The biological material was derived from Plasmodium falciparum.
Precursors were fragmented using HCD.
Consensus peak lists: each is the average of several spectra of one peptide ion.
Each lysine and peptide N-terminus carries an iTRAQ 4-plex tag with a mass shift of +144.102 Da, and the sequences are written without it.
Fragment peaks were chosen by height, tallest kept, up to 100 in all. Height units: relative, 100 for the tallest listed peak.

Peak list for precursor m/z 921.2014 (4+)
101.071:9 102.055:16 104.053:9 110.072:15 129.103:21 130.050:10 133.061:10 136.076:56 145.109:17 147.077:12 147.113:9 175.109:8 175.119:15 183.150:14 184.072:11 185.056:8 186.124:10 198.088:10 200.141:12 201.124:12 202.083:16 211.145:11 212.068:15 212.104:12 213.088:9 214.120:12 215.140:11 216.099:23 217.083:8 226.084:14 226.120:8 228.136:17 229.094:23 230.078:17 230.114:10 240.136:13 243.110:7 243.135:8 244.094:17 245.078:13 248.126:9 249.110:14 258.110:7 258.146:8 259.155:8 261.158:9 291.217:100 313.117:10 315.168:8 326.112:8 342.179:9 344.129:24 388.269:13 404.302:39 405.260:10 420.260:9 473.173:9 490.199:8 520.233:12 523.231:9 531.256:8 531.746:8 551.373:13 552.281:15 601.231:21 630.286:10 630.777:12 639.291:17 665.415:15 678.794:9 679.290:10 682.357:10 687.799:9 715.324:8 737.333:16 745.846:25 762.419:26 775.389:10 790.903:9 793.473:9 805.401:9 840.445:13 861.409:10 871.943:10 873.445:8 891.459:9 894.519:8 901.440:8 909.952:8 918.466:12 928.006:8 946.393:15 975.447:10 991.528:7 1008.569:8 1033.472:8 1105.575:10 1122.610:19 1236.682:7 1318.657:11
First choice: NNM[+15.9949]INNNSNTNVVGTVPMDEQINNTQNFIK, probability 0.90
PTMs: oxidation on M3; Cleavages seen: 13 of 29
What each peak is: Q immonium = 101.07, E immonium = 102.06, M immonium = 104.05, whole tag = 145.11, int VGT-18 = 240.14, int VGT = 258.15, b1 = 259.16, y1 = 291.22, int TNV = 315.17, int INN = 342.18, int PMD = 344.13, y2 = 404.30, int PMDE = 473.17, b3 = 520.23, y3 = 551.37, int PMDEQ = 601.23, y4 = 665.42, y5 = 793.47, b6 = 861.41, y6 = 894.52, y14-17(2+) = 909.95, y14(2+) = 918.47, b7 = 975.45, y7-17 = 991.53, y7 = 1008.57, y8-17 = 1105.58, y8 = 1122.61